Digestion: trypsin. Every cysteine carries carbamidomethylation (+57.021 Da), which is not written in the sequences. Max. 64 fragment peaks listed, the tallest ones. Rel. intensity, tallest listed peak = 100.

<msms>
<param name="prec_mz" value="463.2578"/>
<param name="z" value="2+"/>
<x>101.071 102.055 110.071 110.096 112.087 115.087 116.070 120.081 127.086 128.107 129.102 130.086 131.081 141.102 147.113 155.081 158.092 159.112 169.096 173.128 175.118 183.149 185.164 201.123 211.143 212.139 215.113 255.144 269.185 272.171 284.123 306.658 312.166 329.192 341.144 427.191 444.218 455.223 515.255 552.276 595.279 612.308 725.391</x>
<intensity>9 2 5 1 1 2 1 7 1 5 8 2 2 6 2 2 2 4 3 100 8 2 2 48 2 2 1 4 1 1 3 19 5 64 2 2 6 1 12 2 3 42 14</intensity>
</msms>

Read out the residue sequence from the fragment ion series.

The 2+ precursor at m/z 463.2578 corresponds to a neutral mass of 924.501 Da.

y series, reading in from the C-terminus, initial value water plus a proton (19.018):
y1 175.118: +156.100 = R
y2 272.171: +97.053 = P
y3 329.192: +57.021 = G
y4 444.218: +115.026 = D
y5 515.255: +71.037 = A
y6 612.308: +97.053 = P
y7 725.391: +113.083 = L/I
Last y -> MH+ (whole peptide): 200.12 = possibly L/I + S, or T + V

Together the steps give {200.12}LPADGPR, with each open stretch written as its mass. L is written for L/I.

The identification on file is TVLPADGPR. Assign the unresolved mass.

200.12 = TV (calculated 200.116)
Calculated mass 924.503 Da; observed 924.501 Da.

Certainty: almost certain, 99%
Fragment assignments: R-NH3 immonium 112.087, GP-CO internal 127.086, PA-CO internal 141.102, GP internal 155.081, y1-NH3 158.092, PA internal 169.096, a2 173.128, y1 175.118, LP-CO internal 183.149, b2 201.123, LP internal 211.143, y2-NH3 255.144, y2 272.171, PAD internal 284.123, y6^2+ 306.658, y3-NH3 312.166, y3 329.192, PADG internal 341.144, y4-NH3 427.191, y4 444.218, y5 515.255, y6-NH3 595.279, y6 612.308, y7 725.391